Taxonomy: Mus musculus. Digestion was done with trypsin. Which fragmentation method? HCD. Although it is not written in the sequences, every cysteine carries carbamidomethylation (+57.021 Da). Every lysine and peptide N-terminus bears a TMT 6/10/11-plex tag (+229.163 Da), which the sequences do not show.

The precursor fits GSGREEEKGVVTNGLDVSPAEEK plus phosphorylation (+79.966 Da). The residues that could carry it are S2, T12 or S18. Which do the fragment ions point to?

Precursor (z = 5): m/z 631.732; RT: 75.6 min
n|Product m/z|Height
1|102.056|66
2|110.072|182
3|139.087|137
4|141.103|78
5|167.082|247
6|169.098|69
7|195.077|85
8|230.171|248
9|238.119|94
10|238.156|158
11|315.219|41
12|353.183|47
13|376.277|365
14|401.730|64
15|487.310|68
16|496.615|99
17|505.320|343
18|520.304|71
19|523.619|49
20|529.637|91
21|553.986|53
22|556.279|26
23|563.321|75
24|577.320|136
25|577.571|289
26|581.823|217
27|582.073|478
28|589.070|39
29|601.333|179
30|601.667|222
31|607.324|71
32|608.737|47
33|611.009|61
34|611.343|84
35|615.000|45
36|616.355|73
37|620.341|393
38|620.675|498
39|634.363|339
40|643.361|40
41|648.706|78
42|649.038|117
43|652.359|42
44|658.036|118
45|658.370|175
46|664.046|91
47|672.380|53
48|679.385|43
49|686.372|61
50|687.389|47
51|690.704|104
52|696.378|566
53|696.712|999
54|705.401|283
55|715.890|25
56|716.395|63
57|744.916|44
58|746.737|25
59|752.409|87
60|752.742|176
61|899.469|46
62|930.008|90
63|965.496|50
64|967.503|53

Modification site S18, peptide GSGREEEKGVVTNGLDVS[+79.9663]PAEEK. Checked against b13+++ at 601.333, b14+++ at 620.341 and b16+++ at 696.378: S18 fits, no fit for T12. The assignment to S18 agrees with b13+++ at 601.333, b14+++ at 620.341 and b16+++ at 696.378, while the assignment to S2 does not.

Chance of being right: 95%
Peak assignments: 102.056: imm(E), 230.171: cleaved tag, 376.277: y1+, 401.730: y5++, 487.310: y2-H2O+, 496.615: b10+++, 505.320: y2+, 529.637: b11+++, 563.321: b12+++, 601.333: b13+++, 601.667: b13+++ iso1, 616.355: y3-H2O+, 620.341: b14+++, 620.675: b14+++ iso1, 634.363: y3+, 658.036: b15+++, 658.370: b15+++ iso1, 686.372: b9-NH3++, 687.389: y4-H2O+, 696.378: b16+++, 696.712: b16+++ iso1, 705.401: y4+, 716.395: b5+, 930.008: b14++